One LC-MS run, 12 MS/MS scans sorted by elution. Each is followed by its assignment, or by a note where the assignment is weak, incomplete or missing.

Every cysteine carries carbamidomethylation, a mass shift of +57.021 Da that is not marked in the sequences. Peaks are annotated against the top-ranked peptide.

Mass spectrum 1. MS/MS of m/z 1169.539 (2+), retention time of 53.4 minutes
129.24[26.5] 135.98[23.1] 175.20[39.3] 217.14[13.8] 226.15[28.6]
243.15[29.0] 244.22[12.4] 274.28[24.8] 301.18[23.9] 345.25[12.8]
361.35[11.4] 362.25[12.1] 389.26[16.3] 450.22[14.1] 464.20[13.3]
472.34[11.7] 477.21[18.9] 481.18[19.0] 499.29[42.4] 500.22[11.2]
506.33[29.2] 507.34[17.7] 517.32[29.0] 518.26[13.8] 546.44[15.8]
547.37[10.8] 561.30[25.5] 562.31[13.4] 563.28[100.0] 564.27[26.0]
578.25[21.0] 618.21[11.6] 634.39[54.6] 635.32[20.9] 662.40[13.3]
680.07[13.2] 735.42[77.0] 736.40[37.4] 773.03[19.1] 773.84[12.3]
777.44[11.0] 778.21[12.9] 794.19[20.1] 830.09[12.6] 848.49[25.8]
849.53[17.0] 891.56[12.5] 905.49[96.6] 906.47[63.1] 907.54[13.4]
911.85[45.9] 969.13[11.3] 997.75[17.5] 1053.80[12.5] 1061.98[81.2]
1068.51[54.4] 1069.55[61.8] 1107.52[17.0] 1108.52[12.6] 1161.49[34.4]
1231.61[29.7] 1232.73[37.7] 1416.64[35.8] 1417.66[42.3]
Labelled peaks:
- y1, 175.20
- y4, 506.33
- y5, 563.28
- y6, 634.39
- y7, 735.42
- y8, 848.49
- y9, 905.49
- y10, 1068.51
- y11, 1231.61
- y13, 1416.64
- y14(2+), 773.03
- y15(2+), 830.09
- y16(2+), 911.85
- y17(2+), 969.13
- y18(2+), 997.75
- y20(2+), 1061.98
- b2, 217.14
- b4, 345.25
- b6, 517.32
- b8, 794.19
- b11, 1107.52
- b6-H2O, 499.29
- b7-H2O, 662.40
- precursor-NH3(2+), 1161.49
- Imm-Y, 135.98
- y5 13C, 564.27
- y6 13C, 635.32
- y7 13C, 736.40
- y8 13C, 849.53
- y9 13C, 906.47
- b11 13C, 1108.52
Proposed sequence: TN(+0.98)GAGDYNKGQYYGITAGPAYR
Estimated confidence: very high
Lower-ranked matches: none found
Molecular formula: C103H148N28O35
Backbone bonds with an ion: 16 of 21
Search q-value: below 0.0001
Neutral mass: 2337.063 Da

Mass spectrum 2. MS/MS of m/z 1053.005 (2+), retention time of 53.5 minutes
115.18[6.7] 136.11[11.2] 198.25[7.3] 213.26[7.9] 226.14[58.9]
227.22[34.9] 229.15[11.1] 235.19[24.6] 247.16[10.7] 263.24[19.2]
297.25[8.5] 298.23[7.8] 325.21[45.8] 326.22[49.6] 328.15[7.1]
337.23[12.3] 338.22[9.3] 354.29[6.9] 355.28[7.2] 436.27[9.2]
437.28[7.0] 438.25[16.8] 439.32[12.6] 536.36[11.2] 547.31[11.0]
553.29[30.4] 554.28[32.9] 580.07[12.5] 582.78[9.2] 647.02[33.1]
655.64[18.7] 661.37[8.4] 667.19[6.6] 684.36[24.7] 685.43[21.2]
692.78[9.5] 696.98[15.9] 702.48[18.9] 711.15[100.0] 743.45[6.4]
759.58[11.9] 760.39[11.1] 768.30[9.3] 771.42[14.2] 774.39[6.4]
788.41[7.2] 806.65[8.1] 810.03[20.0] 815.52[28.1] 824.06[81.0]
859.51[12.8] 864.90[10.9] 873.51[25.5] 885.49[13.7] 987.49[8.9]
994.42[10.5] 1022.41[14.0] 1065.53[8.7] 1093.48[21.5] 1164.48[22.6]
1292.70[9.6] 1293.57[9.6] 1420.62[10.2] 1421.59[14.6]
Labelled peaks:
- y2, 247.16
- y6, 684.36
- b2, 263.24
- b7, 771.42
- b8, 885.49
- b9, 1022.41
- b10, 1093.48
- b10(2+), 547.31
- b11, 1164.48
- b11(2+), 582.78
- b12, 1293.57
- b13, 1421.59
- b13(2+), 711.15
- b15(2+), 824.06
- b16(2+), 873.51
- b18(2+), 987.49
- y2-H2O, 229.15
- y10-H2O, 1065.53
- a2, 235.19
- a7, 743.45
- Imm-Y, 136.11
Proposed sequence: VYAGNEHNHAAQ(+0.98)QPQVLDI
Estimated confidence: low
Lower-ranked matches: VYAGNEHNHAAQQ(+0.98)PQVLDI (low); VYAGNEHNHAAQQPQ(+0.98)VLDI (very low)
Neutral mass: 2103.995 Da

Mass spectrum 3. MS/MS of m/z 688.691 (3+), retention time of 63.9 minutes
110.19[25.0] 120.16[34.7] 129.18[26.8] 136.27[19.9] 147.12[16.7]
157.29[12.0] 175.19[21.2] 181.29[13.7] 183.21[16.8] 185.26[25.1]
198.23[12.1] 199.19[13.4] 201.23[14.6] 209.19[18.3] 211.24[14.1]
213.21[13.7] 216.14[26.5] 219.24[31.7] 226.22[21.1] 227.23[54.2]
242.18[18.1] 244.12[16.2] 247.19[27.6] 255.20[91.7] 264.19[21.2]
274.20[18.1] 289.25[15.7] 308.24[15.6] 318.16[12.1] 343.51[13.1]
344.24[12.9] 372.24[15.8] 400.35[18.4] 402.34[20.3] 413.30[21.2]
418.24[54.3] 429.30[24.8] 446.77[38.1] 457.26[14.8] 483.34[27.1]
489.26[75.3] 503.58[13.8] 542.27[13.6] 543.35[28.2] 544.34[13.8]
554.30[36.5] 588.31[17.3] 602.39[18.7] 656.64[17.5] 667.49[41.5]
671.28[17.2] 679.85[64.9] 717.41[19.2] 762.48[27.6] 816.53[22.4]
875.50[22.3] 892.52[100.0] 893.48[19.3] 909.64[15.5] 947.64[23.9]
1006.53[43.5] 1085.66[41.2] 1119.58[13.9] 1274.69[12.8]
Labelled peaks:
- y1, 175.19
- y3, 289.25
- y5, 483.34
- y5(2+), 242.18
- y6, 554.30
- y7, 667.49
- y9, 892.52
- y9(2+), 446.77
- y10, 1006.53
- y11, 1119.58
- b2, 255.20
- b3, 418.24
- b4, 489.26
- b5, 602.39
- y9-NH3, 875.50
- a2, 227.23
- Imm-H, 110.19
- y9 13C, 893.48
Proposed sequence: (+26.02)-VEYALQSQINPQLAGHGGR
Estimated confidence: high
Lower-ranked matches: none found
Backbone bonds with an ion: 12 of 18
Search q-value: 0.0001
Neutral mass: 2063.051 Da

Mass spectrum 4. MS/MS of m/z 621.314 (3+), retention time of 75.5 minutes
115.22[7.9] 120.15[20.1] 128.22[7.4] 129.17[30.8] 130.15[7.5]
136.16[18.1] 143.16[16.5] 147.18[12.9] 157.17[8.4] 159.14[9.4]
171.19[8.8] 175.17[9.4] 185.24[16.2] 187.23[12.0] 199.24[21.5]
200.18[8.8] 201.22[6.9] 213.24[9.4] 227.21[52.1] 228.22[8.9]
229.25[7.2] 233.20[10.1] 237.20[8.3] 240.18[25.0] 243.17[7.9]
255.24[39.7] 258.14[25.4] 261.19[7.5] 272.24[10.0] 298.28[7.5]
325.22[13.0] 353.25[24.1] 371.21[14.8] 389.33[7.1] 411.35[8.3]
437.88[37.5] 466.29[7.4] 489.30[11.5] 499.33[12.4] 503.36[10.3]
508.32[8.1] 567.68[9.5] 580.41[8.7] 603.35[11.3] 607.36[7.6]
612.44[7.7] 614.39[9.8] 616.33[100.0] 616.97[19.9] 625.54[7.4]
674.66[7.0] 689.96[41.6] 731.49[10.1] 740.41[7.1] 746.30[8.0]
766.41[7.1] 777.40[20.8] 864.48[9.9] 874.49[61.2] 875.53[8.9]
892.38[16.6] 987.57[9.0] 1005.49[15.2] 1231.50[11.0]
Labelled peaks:
- y1, 175.17
- y2, 272.24
- y4, 499.33
- y5, 614.39
- y6, 777.40
- y6(2+), 389.33
- y7, 892.38
- y7(3+), 298.28
- y8, 1005.49
- y8(2+), 503.36
- y9(2+), 567.68
- y10(2+), 616.33
- y10(3+), 411.35
- y11(2+), 689.96
- b2, 258.14
- y1-H2O, 157.17
- y7-H2O(2+), 437.88
- y10-H2O(2+), 607.36
- b2-H2O, 240.18
- b4-H2O, 466.29
- a5, 603.35
- y3-H2O or b3-H2O, 353.25
- y3 or b3, 371.21
- y12(2+) or b12(2+), 746.30
- y10 or b10-NH3, 1231.50
- Imm-F, 120.15
- Imm-Y, 136.16
Proposed sequence: EQIIFPEIDYDKVD(-18.01)R
Estimated confidence: moderate
Lower-ranked matches: EQIIFPEIDYD(-18.01)KVDR (very low)
Neutral mass: 1860.920 Da

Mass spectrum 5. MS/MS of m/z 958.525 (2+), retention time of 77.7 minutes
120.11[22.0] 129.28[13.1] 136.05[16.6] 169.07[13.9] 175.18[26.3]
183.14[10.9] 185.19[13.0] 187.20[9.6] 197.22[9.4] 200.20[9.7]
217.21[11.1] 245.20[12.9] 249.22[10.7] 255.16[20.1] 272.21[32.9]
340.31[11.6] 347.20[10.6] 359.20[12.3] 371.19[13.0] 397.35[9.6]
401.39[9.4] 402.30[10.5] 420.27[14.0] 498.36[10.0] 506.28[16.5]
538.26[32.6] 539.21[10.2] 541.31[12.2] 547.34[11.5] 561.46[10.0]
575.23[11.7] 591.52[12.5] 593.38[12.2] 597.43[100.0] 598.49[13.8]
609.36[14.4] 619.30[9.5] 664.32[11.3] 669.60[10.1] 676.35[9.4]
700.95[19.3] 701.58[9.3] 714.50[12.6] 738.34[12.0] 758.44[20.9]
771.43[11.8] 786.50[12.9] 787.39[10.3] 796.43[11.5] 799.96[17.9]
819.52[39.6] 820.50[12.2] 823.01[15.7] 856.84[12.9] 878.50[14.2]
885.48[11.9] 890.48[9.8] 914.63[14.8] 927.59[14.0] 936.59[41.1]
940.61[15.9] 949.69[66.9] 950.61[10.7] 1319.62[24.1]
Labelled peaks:
- y1, 175.18
- y3, 371.19
- y5, 597.43
- y14(2+), 758.44
- b4, 401.39
- b5, 538.26
- b8, 878.50
- b13, 1319.62
- b2-H2O, 183.14
- b6-H2O, 619.30
- a6, 609.36
- y2-NH3 or b3-NH3, 255.16
- y2 or b3, 272.21
- y15(2+) or b16(2+), 823.01
- precursor-H2O(2+), 949.69
- b5 13C, 539.21
- y5 13C, 598.49
Proposed sequence: VTAEDVLKPGTADILVPR plus a sodium ion in place of a proton (+21.982 Da), site not determined
Estimated confidence: low
Lower-ranked matches: none found
Neutral mass: 1915.035 Da

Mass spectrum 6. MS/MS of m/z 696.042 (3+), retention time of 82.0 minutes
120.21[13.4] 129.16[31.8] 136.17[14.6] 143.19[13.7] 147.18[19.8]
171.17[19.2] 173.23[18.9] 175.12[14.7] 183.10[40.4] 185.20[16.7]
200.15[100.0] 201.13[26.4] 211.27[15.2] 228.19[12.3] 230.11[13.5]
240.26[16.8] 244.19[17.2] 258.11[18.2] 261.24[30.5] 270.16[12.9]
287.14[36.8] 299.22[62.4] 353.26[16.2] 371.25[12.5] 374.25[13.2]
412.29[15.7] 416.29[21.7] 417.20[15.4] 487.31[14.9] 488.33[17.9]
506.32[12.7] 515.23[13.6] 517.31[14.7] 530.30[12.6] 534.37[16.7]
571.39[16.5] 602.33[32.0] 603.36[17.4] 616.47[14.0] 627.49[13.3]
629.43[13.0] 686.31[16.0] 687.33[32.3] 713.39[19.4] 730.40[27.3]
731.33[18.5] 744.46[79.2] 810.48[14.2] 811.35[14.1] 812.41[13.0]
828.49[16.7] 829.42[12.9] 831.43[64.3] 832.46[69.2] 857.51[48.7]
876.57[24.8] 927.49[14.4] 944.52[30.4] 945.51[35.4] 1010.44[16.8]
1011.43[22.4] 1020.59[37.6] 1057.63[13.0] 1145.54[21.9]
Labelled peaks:
- y1, 147.18
- y2, 261.24
- y3, 374.25
- y4, 488.33
- y5, 602.33
- y7, 832.46
- y8, 945.51
- y10, 1145.54
- y13(2+), 730.40
- b2, 200.15
- b3, 299.22
- b4, 412.29
- b6, 627.49
- b8, 828.49
- b11(2+), 571.39
- y1-H2O, 129.16
- y2-NH3, 244.19
- y8-H2O, 927.49
- b2-NH3, 183.10
- b8-H2O, 810.48
- y6-H2O or a7, 713.39
Proposed sequence: AQVINTNSLSLLTQ(+0.98)NNLNK
Estimated confidence: very low
Lower-ranked matches: AQVINTNSLSLITQN(+0.98)NINK (very low); AQVINTNSLSLITQNN(+0.98)INK (very low); AQVINTNSLSLITQ(+0.98)NNINK (very low)
Neutral mass: 2085.104 Da

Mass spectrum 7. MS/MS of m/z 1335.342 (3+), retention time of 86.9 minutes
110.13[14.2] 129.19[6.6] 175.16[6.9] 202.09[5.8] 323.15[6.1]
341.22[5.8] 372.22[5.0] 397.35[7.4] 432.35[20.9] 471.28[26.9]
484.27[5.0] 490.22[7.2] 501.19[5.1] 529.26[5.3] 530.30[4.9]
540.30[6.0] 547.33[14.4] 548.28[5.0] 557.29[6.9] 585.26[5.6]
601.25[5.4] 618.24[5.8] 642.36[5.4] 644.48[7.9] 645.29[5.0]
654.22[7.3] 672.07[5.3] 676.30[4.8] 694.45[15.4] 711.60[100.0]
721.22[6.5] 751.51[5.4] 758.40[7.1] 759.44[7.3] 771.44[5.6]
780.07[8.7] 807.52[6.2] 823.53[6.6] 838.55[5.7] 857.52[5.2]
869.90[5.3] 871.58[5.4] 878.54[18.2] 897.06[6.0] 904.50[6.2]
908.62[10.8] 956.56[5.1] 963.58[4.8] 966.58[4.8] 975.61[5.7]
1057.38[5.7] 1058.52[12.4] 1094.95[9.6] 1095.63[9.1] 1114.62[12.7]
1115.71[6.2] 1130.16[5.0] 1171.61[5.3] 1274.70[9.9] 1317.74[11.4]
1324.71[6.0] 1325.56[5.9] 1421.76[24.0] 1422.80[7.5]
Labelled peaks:
- y1, 175.16
- y4, 471.28
- y8, 857.52
- y9, 956.56
- y10(2+), 529.26
- y11, 1114.62
- y13, 1324.71
- y14, 1421.76
- y14(2+), 711.60
- y15(2+), 780.07
- y16(2+), 823.53
- y17(2+), 897.06
- y21(2+), 1094.95
- b4, 490.22
- b5, 618.24
- b12(2+), 751.51
- b15(2+), 908.62
- b5-NH3, 601.25
- Imm-H, 110.13
- y11 13C, 1115.71
- y13 13C, 1325.56
- y14 13C, 1422.80
Proposed sequence: LFN(+0.98)NKPEEHLDYSNIPTVVFSHPPIGTVGLSEPQAR
Estimated confidence: low
Lower-ranked matches: LFNN(+0.98)KPEEHLDYSNIPTVVFSHPPIGTVGLSEPQAR (low)
Neutral mass: 4003.004 Da

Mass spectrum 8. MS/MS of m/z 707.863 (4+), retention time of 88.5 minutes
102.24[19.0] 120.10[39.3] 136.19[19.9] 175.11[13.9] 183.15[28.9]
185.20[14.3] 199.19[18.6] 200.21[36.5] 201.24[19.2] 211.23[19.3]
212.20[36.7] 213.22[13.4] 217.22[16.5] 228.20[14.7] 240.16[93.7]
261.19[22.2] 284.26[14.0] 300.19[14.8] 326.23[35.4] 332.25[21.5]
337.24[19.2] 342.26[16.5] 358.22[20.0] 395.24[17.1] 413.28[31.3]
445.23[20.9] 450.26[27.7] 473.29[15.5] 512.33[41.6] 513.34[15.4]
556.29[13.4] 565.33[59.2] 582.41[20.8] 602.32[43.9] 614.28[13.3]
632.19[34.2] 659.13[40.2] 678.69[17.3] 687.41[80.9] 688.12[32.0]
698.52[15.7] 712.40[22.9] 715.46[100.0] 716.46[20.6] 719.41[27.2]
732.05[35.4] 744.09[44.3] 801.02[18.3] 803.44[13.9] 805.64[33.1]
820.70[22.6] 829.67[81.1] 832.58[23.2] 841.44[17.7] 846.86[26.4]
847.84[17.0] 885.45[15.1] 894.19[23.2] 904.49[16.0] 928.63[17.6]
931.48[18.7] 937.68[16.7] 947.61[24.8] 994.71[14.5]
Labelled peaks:
- y2, 261.19
- y3, 332.25
- y4, 445.23
- y5, 582.41
- y6, 719.41
- y7, 832.58
- y8, 931.48
- y11(2+), 602.32
- y12(2+), 659.13
- y13(2+), 687.41
- y14(2+), 744.09
- y15(2+), 801.02
- y16(2+), 829.67
- y17(2+), 894.19
- y18(2+), 937.68
- y19(2+), 994.71
- b2, 240.16
- b3, 337.24
- b4, 450.26
- b5, 565.33
- b6, 712.40
- b7, 841.44
- y18-H2O(2+), 928.63
- a2, 212.20
- Imm-F, 120.10
Proposed sequence: (+26.02)-VNPIDFENSEGNLGLSNAVLHHLANK
Estimated confidence: high
Lower-ranked matches: none found
Backbone bonds with an ion: 21 of 25
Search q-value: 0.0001
Neutral mass: 2827.423 Da

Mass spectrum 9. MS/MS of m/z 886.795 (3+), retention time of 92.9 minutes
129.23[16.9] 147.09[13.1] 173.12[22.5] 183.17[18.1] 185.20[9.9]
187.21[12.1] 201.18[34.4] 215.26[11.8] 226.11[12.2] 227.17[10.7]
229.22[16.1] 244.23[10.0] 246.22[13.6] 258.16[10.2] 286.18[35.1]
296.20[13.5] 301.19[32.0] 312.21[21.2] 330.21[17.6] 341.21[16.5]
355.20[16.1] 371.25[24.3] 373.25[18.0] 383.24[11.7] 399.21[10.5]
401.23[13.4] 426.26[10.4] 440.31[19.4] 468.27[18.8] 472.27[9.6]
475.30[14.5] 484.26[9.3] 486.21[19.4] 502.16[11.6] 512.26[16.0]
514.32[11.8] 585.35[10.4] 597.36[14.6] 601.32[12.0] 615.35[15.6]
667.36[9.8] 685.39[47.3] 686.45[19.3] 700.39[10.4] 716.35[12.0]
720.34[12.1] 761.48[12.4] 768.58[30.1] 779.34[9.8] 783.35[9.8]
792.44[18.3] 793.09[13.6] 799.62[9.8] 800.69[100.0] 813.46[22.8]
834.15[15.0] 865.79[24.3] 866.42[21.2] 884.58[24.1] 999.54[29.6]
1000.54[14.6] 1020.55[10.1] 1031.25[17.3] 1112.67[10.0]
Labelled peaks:
- y1, 147.09
- y2, 246.22
- y5, 475.30
- y7, 685.39
- y8, 813.46
- y9, 884.58
- y10, 999.54
- y11, 1112.67
- y15(2+), 800.69
- b2, 201.18
- b4, 371.25
- b5, 486.21
- b13(2+), 700.39
- y7-H2O, 667.36
- b3-H2O, 296.20
- a2, 173.12
- a3, 286.18
- y7 13C, 686.45
- y10 13C, 1000.54
Proposed sequence: LSLGDLDTLMPQDM(+15.99)IN(+0.98)AKPISAAVK
Estimated confidence: moderate
Lower-ranked matches: LSLGDLDTLM(+15.99)PQDMIN(+0.98)AKPISAAVK (very low)
Neutral mass: 2657.363 Da

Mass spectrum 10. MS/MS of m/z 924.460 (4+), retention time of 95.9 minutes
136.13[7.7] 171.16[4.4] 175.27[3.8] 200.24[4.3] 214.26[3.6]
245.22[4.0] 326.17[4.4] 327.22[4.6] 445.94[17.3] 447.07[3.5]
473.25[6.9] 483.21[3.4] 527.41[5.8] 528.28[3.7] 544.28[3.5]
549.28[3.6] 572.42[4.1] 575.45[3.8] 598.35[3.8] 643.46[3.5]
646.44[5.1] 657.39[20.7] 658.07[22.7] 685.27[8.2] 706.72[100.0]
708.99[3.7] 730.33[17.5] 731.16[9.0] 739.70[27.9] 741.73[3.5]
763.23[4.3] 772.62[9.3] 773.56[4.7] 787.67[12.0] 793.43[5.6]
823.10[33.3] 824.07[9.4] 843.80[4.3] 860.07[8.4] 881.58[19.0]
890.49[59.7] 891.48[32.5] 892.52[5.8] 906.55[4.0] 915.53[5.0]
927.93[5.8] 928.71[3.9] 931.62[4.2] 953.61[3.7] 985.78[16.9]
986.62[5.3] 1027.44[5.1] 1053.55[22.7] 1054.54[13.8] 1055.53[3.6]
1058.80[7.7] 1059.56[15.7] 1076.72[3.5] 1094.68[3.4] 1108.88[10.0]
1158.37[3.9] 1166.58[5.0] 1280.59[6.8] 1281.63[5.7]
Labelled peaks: none
Proposed sequence: unidentified
Neutral mass: 3693.811 Da

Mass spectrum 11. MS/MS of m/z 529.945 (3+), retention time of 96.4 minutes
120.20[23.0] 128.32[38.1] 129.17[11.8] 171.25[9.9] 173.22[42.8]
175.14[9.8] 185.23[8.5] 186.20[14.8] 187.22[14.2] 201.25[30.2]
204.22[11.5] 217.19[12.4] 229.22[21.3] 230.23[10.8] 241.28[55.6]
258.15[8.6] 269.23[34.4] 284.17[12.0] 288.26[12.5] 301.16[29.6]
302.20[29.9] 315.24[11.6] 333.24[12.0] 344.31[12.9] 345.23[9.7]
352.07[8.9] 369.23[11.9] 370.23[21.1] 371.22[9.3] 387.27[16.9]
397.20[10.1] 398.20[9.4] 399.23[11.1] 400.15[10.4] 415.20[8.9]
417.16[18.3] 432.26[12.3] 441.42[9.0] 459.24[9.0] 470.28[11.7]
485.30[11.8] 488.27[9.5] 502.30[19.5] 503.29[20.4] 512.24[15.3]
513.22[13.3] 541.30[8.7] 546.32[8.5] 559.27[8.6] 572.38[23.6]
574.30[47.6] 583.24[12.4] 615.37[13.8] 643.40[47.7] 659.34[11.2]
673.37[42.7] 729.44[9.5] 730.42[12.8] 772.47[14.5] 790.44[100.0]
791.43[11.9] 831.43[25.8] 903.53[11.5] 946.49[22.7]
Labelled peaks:
- y2, 204.22
- y3, 333.24
- y4, 432.26
- y5, 503.29
- y6, 574.30
- y7, 673.37
- y8, 772.47
- b2, 201.25
- b3, 302.20
- b4, 417.16
- b5, 488.27
- b6, 559.27
- y4-NH3, 415.20
- y5-H2O, 485.30
- b3-H2O, 284.17
- b4-H2O, 399.23
- b5-H2O, 470.28
- b6-H2O, 541.30
- a2, 173.22
Proposed sequence: SLTDAAQ(+0.98)QVVAAVEGK
Estimated confidence: low
Lower-ranked matches: SLTDAAQQ(+0.98)VVAAVEGK (low)
Neutral mass: 1586.813 Da

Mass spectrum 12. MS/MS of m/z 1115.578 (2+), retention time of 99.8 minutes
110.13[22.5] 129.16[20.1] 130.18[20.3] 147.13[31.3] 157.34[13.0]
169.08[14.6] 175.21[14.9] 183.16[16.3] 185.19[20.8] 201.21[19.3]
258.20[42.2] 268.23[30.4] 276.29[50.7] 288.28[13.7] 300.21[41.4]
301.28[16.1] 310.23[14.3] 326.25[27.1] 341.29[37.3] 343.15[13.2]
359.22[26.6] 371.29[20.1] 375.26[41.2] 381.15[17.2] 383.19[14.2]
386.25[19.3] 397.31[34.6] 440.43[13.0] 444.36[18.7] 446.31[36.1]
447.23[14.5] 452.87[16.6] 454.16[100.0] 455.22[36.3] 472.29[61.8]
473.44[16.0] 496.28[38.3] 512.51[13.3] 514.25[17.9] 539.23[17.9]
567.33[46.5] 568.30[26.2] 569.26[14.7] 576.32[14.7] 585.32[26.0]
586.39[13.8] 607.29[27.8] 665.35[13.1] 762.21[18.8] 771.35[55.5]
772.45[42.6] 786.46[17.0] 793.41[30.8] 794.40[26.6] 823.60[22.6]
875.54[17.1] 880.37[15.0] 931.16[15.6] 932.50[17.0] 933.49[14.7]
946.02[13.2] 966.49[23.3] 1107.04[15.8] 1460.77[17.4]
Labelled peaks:
- y1, 147.13
- y2, 276.29
- y3, 375.26
- y4, 446.31
- y7, 771.35
- y15(2+), 823.60
- y18(2+), 966.49
- b2, 185.19
- b3, 300.21
- b4, 371.29
- b5, 472.29
- b6, 585.32
- y1-H2O, 129.16
- y2-H2O, 258.20
- b6-H2O, 567.33
- b7-NH3, 665.35
- a4, 343.15
- a5, 444.36
- y4 13C, 447.23
- b5 13C, 473.44
Proposed sequence: IADATLPLDELVADPVEAVEK + a sodium ion in place of a proton (+21.982 Da) (site open)
Estimated confidence: high
Lower-ranked matches: none found
Neutral mass: 2229.141 Da

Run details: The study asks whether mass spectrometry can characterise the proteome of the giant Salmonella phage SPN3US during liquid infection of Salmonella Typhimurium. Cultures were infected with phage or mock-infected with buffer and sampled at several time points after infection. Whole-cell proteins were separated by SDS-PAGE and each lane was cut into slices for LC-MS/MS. Sample details: organism: Salmonella enterica serovar Typhimurium; material: cells; medium: M9CA medium with glucose. Protein cleavage by trypsin. Note that the instrument was Orbitrap Fusion Lumos. Low-resolution MS/MS; allow 0.5 m/z on fragment masses.